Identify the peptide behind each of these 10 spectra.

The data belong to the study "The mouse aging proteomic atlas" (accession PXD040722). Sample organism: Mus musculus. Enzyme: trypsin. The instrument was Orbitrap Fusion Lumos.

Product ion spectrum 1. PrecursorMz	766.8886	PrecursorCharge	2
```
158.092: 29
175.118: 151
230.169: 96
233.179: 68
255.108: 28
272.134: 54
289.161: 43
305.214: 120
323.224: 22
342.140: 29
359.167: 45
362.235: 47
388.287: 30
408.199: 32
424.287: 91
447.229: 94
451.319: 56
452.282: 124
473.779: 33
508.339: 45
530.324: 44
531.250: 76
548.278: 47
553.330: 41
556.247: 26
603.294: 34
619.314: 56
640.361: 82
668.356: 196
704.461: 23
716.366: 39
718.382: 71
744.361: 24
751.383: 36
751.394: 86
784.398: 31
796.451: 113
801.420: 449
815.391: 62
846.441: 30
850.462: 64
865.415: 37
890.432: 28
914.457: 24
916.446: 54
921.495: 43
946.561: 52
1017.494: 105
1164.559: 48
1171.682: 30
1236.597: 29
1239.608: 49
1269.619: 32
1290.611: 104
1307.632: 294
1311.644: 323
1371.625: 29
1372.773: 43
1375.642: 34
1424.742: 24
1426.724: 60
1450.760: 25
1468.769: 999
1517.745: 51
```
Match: (+304.21)-FTDM(+15.99)VATASNR, probability 99%
Modifications: a TMTpro tag on the N-terminus and oxidation on M4
Peak annotations:
175.118	y1
289.161	y2
447.229	y4
548.278	y5
619.314	y6
718.382	y7
865.415	y8
452.282	b1
553.330	b2
668.356	b3
815.391	b4
914.457	b5
158.092	y1-NH3
272.134	y2-NH3
359.167	y3-NH3
531.250	y5-NH3
801.420	y8-CH4SO
916.446	y9-CH4SO
1017.494	y10-CH4SO
751.394	b4-CH4SO
850.462	b5-CH4SO
921.495	b6-CH4SO
424.287	a1
640.361	a3
305.214	tag ion

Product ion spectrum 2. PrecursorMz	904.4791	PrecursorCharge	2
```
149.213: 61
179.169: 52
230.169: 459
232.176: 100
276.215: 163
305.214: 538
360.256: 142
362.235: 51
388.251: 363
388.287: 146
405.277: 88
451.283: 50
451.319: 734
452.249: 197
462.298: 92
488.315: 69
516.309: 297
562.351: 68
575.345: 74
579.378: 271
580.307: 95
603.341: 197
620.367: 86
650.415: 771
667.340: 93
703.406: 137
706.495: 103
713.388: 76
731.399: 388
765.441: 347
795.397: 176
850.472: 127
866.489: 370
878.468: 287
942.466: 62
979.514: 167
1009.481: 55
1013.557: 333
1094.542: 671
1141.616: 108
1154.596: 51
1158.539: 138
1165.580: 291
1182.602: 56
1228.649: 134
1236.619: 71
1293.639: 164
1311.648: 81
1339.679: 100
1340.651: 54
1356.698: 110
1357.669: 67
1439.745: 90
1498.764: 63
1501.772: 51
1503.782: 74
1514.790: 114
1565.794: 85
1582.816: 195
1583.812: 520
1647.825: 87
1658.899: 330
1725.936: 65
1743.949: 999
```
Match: (+304.21)-M(+15.99)QSQFTDAQK(+304.21), probability 99%
Modifications: a TMTpro tag on the N-terminus, oxidation on M1 and a TMTpro tag on K10
Peak annotations:
451.319	y1
579.378	y2
650.415	y3
765.441	y4
866.489	y5
1013.557	y6
1141.616	y7
1228.649	y8
1356.698	y9
452.249	b1
580.307	b2
667.340	b3
795.397	b4
942.466	b5
1158.539	b7
562.351	y2-NH3
1339.679	y9-NH3
516.309	b2-CH4SO
603.341	b3-CH4SO
731.399	b4-CH4SO
878.468	b5-CH4SO
979.514	b6-CH4SO
1094.542	b7-CH4SO
1165.580	b8-CH4SO
1293.639	b9-CH4SO
305.214	tag ion

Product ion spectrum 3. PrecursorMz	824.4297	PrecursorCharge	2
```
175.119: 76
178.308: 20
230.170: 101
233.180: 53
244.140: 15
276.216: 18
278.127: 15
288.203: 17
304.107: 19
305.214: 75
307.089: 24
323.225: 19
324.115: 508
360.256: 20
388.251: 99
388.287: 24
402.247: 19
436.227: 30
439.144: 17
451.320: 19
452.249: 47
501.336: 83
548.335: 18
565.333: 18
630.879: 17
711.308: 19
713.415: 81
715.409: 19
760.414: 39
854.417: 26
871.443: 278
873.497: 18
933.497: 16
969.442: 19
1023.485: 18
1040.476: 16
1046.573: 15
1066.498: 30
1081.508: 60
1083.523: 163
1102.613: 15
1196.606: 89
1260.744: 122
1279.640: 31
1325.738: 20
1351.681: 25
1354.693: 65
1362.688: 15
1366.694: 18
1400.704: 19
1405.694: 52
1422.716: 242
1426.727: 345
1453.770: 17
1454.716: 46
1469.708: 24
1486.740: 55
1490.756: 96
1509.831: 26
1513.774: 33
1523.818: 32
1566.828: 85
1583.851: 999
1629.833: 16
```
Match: [+304.2071]-M[+15.9949]LPDK[+304.2071]DC[+45.9877]R, probability 90%
Peak annotations:
175.119	y1
324.115	y2
439.144	y3
871.443	y4
436.227	y4++
1083.523	y6
1196.606	y7
452.249	b1
565.333	b2
307.089	y2-NH3
854.417	y4-NH3
969.442	y5-NH3
1066.498	y6-NH3
501.336	b2-CH4SO
713.415	b4-CH4SO
1260.744	b6-CH4SO
760.414	internal PDK[+304.2071]D
305.214	tag ion

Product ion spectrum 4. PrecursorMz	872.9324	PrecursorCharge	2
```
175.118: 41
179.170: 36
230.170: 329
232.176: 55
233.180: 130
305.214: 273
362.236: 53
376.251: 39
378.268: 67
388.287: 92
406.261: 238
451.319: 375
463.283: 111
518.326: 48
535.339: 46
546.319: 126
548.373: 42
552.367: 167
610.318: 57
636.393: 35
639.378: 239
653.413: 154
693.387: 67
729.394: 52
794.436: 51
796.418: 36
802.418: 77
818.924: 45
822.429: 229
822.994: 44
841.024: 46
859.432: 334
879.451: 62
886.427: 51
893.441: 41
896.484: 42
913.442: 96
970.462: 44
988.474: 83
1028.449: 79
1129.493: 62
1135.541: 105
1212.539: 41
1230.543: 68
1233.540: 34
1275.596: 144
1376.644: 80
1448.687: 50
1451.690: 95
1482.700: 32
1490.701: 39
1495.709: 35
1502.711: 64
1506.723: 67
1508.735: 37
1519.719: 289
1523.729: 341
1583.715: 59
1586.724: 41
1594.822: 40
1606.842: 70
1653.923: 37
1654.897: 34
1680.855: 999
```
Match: [+304.2071]-TGM[+15.9949]FEGC[+45.9877]TTK[+304.2071], probability 90%
Peak annotations:
451.319	y1
552.367	y2
653.413	y3
802.418	y4
859.432	y5
988.474	y6
1135.541	y7
406.261	b1
463.283	b2
610.318	b3
886.427	b5
535.339	y2-NH3
636.393	y3-NH3
970.462	y6-H2O
1275.596	y9-CH4SO
546.319	b3-CH4SO
693.387	b4-CH4SO
822.429	b5-CH4SO
879.451	b6-CH4SO
1028.449	b7-CH4SO
1129.493	b8-CH4SO
1230.543	b9-CH4SO
378.268	a1
305.214	tag ion

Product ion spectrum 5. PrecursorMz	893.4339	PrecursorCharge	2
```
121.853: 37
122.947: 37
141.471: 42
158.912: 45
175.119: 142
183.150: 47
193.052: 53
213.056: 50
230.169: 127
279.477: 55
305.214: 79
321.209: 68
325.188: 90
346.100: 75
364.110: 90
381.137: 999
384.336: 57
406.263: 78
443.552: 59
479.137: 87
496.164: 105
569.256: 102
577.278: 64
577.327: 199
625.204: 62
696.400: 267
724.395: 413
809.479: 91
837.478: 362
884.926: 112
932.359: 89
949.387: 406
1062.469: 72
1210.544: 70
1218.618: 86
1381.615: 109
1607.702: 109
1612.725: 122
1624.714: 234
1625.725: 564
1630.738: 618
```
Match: [+304.2071]-TGNFIPINEDGC[+45.9877]R, probability 90%
Peak annotations:
175.119	y1
381.137	y3
496.164	y4
625.204	y5
949.387	y8
1062.469	y9
406.263	b1
577.327	b3
724.395	b4
837.478	b5
364.110	y3-NH3
479.137	y4-NH3
932.359	y8-NH3
696.400	a4
809.479	a5
884.926	parent-NH3++
325.188	internal PIN
569.256	internal PINED
305.214	tag ion

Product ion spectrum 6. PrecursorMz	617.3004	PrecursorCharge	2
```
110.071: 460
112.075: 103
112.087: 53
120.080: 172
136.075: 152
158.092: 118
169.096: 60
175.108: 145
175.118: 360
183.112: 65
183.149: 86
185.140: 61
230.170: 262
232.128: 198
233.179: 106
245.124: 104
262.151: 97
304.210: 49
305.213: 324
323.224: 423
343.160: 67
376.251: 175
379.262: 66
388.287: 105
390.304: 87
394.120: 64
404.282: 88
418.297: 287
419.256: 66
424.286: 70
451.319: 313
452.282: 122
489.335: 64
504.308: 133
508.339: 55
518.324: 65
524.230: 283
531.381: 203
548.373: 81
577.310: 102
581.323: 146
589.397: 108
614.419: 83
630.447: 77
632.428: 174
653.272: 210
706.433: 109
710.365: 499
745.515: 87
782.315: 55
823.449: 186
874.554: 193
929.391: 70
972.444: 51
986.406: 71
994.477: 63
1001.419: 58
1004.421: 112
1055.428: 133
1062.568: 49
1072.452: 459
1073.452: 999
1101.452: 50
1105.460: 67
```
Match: [+304.2071]-FEELC[+45.9877]SR, probability 90%
Peak annotations:
175.118	y1
262.151	y2
524.230	y4
653.272	y5
782.315	y6
452.282	b1
581.323	b2
710.365	b3
823.449	b4
972.444	b5
158.092	y1-NH3
245.124	y2-NH3
394.120	y3-NH3
424.286	a1
112.087	Imm-R-NH3
120.080	Imm-F
305.213	tag ion

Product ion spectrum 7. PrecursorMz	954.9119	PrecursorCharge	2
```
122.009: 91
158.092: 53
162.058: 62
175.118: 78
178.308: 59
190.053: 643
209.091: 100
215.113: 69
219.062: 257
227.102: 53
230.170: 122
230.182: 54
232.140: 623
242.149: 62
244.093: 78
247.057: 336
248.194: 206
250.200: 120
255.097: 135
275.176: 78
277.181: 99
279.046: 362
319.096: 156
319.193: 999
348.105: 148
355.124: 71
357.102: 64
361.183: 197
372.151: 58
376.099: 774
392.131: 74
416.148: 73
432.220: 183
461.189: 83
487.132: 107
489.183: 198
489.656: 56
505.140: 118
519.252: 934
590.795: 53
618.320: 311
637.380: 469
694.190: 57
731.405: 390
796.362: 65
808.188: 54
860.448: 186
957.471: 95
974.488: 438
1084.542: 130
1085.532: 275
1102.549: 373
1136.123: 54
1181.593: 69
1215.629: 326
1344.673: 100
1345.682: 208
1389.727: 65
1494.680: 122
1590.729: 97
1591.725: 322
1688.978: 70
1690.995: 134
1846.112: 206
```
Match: [+42.0106]-M[+15.9949]EPC[+45.9877]ELQNELVSAEGR, probability 90%
Peak annotations:
175.118	y1
232.140	y2
361.183	y3
432.220	y4
519.252	y5
618.320	y6
731.405	y7
860.448	y8
974.488	y9
1102.549	y10
1215.629	y11
1344.673	y12
1590.729	y14
190.053	b1
319.096	b2
416.148	b3
694.190	b5
158.092	y1-NH3
215.113	y2-NH3
957.471	y9-NH3
1084.542	y10-H2O
1085.532	y10-NH3
255.097	b2-CH4SO
162.058	a1
209.091	internal EP-H2O
219.062	internal PC[+45.9877]-CO
227.102	internal EP
242.149	internal LQ
244.093	internal NE
247.057	internal PC[+45.9877]
279.046	internal C[+45.9877]E
372.151	internal QNE
376.099	internal EPC[+45.9877]
392.131	internal C[+45.9877]EL
489.183	internal PC[+45.9877]EL
505.140	internal EPC[+45.9877]E

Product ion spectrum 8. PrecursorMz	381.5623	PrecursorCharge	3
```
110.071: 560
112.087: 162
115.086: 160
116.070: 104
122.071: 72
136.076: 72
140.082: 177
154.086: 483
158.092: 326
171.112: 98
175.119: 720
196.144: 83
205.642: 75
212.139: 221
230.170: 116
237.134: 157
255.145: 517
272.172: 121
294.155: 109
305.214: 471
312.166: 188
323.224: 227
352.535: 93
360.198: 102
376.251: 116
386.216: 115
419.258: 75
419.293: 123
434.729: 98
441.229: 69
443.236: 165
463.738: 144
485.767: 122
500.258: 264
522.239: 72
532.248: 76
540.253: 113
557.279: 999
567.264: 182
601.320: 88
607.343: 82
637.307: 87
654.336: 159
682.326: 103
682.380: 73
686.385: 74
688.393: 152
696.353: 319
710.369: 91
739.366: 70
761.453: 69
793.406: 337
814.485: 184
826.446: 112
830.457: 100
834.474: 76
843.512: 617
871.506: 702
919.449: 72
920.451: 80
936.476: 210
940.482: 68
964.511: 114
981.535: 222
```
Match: (+304.21)-ARPAGGGPR, probability 98%
Modifications: a TMTpro tag on the N-terminus
Peak annotations:
175.119	y1
272.172	y2
386.216	y4
443.236	y5
376.251	b1
814.485	b6
871.506	b7
158.092	y1-NH3
255.145	y2-NH3
312.166	y3-NH3
843.512	a7
112.087	Imm-R-NH3
305.214	tag ion

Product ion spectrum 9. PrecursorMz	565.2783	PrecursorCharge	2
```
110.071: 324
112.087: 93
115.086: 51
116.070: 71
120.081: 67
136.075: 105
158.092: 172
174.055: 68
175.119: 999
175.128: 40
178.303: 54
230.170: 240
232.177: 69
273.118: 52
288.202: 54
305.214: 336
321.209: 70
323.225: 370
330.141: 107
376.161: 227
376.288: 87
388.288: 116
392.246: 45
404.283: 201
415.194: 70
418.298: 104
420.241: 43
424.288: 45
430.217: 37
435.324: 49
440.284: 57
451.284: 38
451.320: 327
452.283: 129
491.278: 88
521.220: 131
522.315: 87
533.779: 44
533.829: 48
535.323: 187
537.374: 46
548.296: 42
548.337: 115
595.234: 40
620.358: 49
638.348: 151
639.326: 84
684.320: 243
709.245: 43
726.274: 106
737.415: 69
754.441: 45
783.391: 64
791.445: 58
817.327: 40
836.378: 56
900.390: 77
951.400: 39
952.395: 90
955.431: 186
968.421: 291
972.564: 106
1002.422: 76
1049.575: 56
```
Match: [+304.2071]-VMC[+45.9877]VGDR, probability 90%
Peak annotations:
175.119	y1
595.234	y5
726.274	y6
404.283	b1
535.323	b2
684.320	b3
783.391	b4
955.431	b6
158.092	y1-NH3
273.118	y2-NH3
330.141	y3-NH3
709.245	y6-NH3
376.288	a1
112.087	Imm-R-NH3
305.214	tag ion

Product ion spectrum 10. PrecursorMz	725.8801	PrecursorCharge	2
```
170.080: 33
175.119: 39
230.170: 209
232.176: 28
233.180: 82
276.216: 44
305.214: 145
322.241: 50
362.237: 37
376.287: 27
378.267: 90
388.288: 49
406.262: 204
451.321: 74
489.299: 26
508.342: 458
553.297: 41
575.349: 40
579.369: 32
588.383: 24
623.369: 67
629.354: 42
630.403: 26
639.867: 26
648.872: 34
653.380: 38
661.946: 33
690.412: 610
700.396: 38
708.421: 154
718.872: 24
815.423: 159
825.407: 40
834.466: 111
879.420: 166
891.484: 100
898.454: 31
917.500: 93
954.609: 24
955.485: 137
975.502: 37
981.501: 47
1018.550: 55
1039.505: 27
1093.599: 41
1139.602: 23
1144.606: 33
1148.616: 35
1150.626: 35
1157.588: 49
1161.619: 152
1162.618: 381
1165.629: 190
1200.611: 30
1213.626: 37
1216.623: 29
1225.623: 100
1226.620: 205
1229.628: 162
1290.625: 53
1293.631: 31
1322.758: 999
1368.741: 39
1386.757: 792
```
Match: (+304.21)-TM(+15.99)GM(+15.99)ADGK(+304.21), probability 90%
Modifications: a TMTpro tag on the N-terminus, oxidation on M2, oxidation on M4 and a TMTpro tag on K8
Peak annotations:
451.321	y1
508.342	y2
623.369	y3
406.262	b1
553.297	b2
834.466	y6-CH4SO
981.501	y7-CH4SO
489.299	b2-CH4SO
879.420	b6-CH4SO
378.267	a1
305.214	tag ion